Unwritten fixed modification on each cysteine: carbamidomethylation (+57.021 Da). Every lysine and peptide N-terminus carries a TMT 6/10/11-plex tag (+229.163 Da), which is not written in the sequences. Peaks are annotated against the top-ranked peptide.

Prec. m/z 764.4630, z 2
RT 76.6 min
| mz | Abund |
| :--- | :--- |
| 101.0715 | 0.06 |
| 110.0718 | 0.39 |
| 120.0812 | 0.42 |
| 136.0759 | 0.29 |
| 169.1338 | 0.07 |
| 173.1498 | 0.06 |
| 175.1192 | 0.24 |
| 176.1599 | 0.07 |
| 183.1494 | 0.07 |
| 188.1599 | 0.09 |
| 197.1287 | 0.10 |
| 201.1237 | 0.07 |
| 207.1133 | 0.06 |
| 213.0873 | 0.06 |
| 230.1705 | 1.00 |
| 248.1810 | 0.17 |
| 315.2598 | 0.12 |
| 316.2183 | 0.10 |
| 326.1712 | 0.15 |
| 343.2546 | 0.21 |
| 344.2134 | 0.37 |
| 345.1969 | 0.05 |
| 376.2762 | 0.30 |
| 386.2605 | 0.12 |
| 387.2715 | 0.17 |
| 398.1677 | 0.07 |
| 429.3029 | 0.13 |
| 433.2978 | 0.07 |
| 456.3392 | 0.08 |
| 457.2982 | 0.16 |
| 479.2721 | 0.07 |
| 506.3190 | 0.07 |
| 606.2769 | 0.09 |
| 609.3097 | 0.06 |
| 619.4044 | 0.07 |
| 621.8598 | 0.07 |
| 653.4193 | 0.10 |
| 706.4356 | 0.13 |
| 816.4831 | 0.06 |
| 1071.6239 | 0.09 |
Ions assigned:
| m/z | ion |
|---|---|
| 136.0759 | immonium Y |
| 175.1192 | y_1 |
| 230.1705 | whole tag |
| 316.2183 | a_1 |
| 326.1712 | internal PLD |
| 344.2134 | b_1 |
| 387.2715 | y_3 |
| 429.3029 | a_2 |
| 457.2982 | b_2 |
| 479.2721 | y_8-NH3²⁺ |
| 653.4193 | b_4 |
| 816.4831 | b_5 |
| 1071.6239 | y_9 |
Match: NLPVYPLDIVR
Estimated confidence: 99%
Molecular formula: C69[13C]4H119N16[15N]O18
Mass error: +5.9 ppm
Explained intensity: 48%
Backbone bonds with an ion: 6 of 10
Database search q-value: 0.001
Organism: Mus musculus
Order not fixed by the main ion series: P3-V4, P6-D8, I9-V10

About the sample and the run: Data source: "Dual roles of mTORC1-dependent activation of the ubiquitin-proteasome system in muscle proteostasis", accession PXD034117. The sample originates from Mus musculus. Experimental condition: material: skeletal muscle. Proteolysis: trypsin. For these measurements the instrument was Q Exactive HF.